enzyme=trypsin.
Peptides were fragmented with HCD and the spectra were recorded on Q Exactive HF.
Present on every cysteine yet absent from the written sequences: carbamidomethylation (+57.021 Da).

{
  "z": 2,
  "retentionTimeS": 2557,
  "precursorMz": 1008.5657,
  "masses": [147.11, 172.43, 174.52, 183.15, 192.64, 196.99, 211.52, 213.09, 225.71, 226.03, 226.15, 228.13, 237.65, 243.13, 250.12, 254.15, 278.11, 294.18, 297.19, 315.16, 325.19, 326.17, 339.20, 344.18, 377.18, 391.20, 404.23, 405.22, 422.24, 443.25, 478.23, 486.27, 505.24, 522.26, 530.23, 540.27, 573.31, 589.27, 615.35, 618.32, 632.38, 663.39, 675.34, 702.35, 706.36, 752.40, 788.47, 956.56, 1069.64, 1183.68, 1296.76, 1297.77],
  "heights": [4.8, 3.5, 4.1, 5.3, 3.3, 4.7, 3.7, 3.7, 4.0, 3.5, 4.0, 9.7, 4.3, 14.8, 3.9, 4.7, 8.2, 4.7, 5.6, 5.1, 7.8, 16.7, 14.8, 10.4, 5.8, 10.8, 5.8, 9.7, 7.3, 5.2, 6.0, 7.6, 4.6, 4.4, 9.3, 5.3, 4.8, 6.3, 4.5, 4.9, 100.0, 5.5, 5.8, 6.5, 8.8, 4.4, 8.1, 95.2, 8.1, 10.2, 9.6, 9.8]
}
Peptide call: IETVNYLNIPAGVPIQFK - high
PTMs: none | Monoisotopic mass: 2015.1092 Da | Error: +3.8 ppm | Backbone bonds with an ion: 12 of 17 | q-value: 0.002 | Precursor neutral mass: 2015.117 Da | Residues whose order the peaks leave open: I1-E2, N5-Y6, P10-A11, G12-V13, P14-I15
Identified fragments: 147.11 -> y1 | 294.18 -> y2 | 422.24 -> y3 | 632.38 -> y5 | 788.47 -> y7 | 956.56 -> y9 | 1069.64 -> y10 | 1183.68 -> y11 | 1296.76 -> y12 | 243.13 -> b2 | 344.18 -> b3 | 443.25 -> b4 | 404.23 -> y3-H2O | 405.22 -> y3-NH3 | 615.35 -> y5-NH3 | 326.17 -> b3-H2O | 540.27 -> b5-NH3 | 702.35 -> b6-H2O | 228.13 -> int. LN | 250.12 -> int. NY-CO | 254.15 -> int. GVP | 278.11 -> int. NY | 315.16 -> int. TVN | 325.19 -> int. NIP | 339.20 -> int. PIQ | 377.18 -> int. VNY | 391.20 -> int. NYL | 478.23 -> int. TVNY | 486.27 -> int. PIQF | 505.24 -> int. NYLN | 1297.77 -> y12 isotope